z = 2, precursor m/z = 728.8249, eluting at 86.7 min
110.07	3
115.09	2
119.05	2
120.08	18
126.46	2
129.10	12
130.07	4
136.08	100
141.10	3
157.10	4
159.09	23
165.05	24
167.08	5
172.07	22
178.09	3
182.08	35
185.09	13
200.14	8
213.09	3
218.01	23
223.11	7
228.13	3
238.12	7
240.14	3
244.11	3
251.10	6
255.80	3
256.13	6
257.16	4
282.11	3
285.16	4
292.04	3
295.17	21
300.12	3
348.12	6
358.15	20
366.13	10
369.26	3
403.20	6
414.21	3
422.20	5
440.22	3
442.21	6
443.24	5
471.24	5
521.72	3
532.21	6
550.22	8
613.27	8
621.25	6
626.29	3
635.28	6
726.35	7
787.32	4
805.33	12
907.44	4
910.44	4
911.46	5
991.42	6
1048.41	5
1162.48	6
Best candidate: YSDPSPSAWGNLY (0.99)
Modified residues: none
Molecular formula: C67H89N15O22
Mass error: +3.1 ppm
Share of listed intensity explained: 69%
Backbone bonds with an ion: 7 of 12
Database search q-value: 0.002
Protein's organism: Homo sapiens
Order taken from the database: Y1-S2, P4-S5, P6-A8, G10-N11
Assignments:
136.08  imm. Y
157.10  internal-PS-CO
159.09  imm. W
167.08  internal-PS-H2O
172.07  internal-GN
182.08  y1+
185.09  internal-PS
200.14  internal-NL-CO
213.09  internal-DP
223.11  a2+
228.13  internal-NL
238.12  internal-PSA-H2O
244.11  internal-WG
251.10  b2+
256.13  internal-PSA
282.11  internal-SDP-H2O
285.16  internal-GNL
295.17  y2+
300.12  internal-SDP
348.12  b3-H2O+
358.15  internal-WGN
366.13  b3+
471.24  internal-WGNL
532.21  b5-H2O+
550.22  b5+
613.27  internal-PSAWGN
626.29  internal-PSPSAW
635.28  y5-NH3+
787.32  b8-H2O+
805.33  b8+
907.44  y8+
991.42  b9+
1162.48  b11+

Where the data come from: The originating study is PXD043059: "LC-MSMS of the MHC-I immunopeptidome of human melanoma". Sample organism: Homo sapiens. Recorded for this sample: extract: MHC class I immunoprecipitated peptides. No digest: the peptides were measured without adding a protease. Mass spectrometer used: orbitrap.